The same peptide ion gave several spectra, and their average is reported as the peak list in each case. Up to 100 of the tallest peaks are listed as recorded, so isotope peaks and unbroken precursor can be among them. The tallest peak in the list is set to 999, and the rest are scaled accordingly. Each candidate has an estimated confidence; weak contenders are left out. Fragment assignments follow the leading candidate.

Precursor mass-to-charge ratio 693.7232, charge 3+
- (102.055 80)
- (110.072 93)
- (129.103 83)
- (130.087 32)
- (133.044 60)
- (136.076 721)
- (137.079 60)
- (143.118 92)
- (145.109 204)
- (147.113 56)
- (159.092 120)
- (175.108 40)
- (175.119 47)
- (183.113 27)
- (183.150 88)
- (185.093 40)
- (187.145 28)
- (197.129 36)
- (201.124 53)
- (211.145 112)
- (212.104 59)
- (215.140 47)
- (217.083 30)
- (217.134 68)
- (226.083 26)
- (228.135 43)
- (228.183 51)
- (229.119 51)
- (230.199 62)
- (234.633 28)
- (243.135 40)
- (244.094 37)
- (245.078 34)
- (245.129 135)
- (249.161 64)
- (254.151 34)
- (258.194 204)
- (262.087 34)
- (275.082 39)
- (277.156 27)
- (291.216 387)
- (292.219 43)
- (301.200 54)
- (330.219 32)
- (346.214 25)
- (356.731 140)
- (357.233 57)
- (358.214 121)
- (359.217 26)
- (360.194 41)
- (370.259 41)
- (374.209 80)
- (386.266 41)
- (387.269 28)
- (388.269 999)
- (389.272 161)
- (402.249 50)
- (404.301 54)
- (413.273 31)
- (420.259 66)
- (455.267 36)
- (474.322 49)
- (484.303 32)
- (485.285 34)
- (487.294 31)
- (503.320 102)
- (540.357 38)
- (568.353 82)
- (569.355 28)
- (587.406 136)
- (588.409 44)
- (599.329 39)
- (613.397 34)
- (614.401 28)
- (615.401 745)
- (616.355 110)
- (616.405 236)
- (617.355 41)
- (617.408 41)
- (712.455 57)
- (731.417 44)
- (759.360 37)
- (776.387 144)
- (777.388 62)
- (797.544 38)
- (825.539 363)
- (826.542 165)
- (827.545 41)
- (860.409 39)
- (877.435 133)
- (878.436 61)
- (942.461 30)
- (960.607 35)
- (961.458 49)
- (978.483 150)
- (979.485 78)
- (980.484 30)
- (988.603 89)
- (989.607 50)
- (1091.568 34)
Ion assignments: y_1 291.22, y_2 388.27, y_4 616.36, y_5 776.39, y_6 877.44, y_7 978.48, y_8 1091.57, b_1 258.19, b_4 615.40, b_5 712.46, b_6 825.54, b_7 988.60, y_2-H2O 370.26, y_3-NH3 485.29, y_4-NH3 599.33, y_5-NH3 759.36, y_6-NH3 860.41, y_7-NH3 961.46, b_3-H2O 484.30, a_1 230.20, a_3 474.32, a_4 587.41, a_6 797.54, a_7 960.61, LP-CO internal 183.15, IT-CO internal 187.15, IT-H2O internal 197.13, LP internal 211.15, NP internal 212.10, IT internal 215.14, PF-CO internal 217.13, PF internal 245.13, LY-CO internal 249.16, TC(+57.02) internal 262.09, C(+57.02)N internal 275.08, LY internal 277.16, PFL internal 358.21, PLY internal 374.21, PFLP internal 455.27, LPLY internal 487.29, PFLPL internal 568.35, PFLPLY internal 731.42, immonium C(cam) 133.04, immonium Y 136.08, whole tag 145.11, immonium Y 13C 137.08, y_1 13C 292.22, PFL internal 13C 359.22, y_2 13C 389.27, PFLPL internal 13C 569.36, a_4 13C 588.41, b_4 13C 616.41, y_4 13C 617.36, b_4 13C2 617.41, y_5 13C 777.39, b_6 13C 826.54, b_6 13C2 827.55, y_6 13C 878.44, y_7 13C 979.49, y_7 13C2 980.48, b_7 13C 989.61
Putative peptide: (+144.10)-IPFLPLYITTC(+57.02)NNPK(+144.10)
Certainty: high
Mods: an iTRAQ 4-plex tag on the N-terminus, carbamidomethylation on C11 and an iTRAQ 4-plex tag on K15
Molecular formula: C92[13C]6H155N21[15N]2O24S
Calculated monoisotopic mass: 2078.1478 Da
Bonds covered: 11 of 14
Protein's organism: Plasmodium falciparum
Order taken from the database: P2-L4

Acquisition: The specimen is from Plasmodium falciparum. Fragmentation | HCD.